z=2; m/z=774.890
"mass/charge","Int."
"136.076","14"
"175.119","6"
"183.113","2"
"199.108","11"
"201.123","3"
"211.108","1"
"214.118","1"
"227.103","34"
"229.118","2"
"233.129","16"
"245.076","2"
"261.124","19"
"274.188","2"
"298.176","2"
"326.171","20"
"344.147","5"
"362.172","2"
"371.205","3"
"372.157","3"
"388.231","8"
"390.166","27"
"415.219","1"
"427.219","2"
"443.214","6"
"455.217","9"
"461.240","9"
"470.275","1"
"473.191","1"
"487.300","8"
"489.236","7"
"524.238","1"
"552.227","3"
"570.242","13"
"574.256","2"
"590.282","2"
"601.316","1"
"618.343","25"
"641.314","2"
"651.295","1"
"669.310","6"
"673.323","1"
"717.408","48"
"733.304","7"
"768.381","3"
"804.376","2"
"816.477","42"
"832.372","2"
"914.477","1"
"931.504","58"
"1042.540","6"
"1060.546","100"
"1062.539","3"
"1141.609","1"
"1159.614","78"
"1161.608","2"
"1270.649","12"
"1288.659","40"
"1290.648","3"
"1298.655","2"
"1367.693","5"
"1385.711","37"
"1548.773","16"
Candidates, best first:
1. YPEVEDVVMVNVR (almost certain)
Calculated mass: 1547.7654 Da | Intensity explained: 96% | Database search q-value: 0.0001 | Neutral mass: 1547.765 Da | Order not shown by the fragments: none
Fragment matches:
immonium Y 136.076
y1 175.119
internal PE-CO 199.108
internal EV-CO 201.123
internal EV-H2O 211.108
internal VN 214.118
internal PE 227.103
internal EV 229.118
a2 233.129
internal ED 245.076
b2 261.124
y2 274.188
internal PEV 326.171
internal VED 344.147
a3 362.172
y3-NH3 371.205
b3-H2O 372.157
y3 388.231
b3 390.166
internal VEDV 443.214
internal PEVE 455.217
a4 461.240
y4-NH3 470.275
internal EVED 473.191
y4 487.300
b4 489.236
internal PEVED 570.242
y5-NH3 601.316
y5 618.343
internal PEVEDV 669.310
y6 717.408
b6 733.304
a7 804.376
y7 816.477
b7 832.372
y8-NH3 914.477
y8 931.504
y9-H2O 1042.540
y9 1060.546
y10-H2O 1141.609
y10 1159.614
y11-H2O 1270.649
y11 1288.659
y12-H2O 1367.693
y12 1385.711
prec 1548.773

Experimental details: Organisms in this study: Spodoptera frugiperda and Trichoplusia ni. The digesting enzyme was trypsin. Processing: isotope clusters collapsed and converted to charge 1; other peaks left as measured.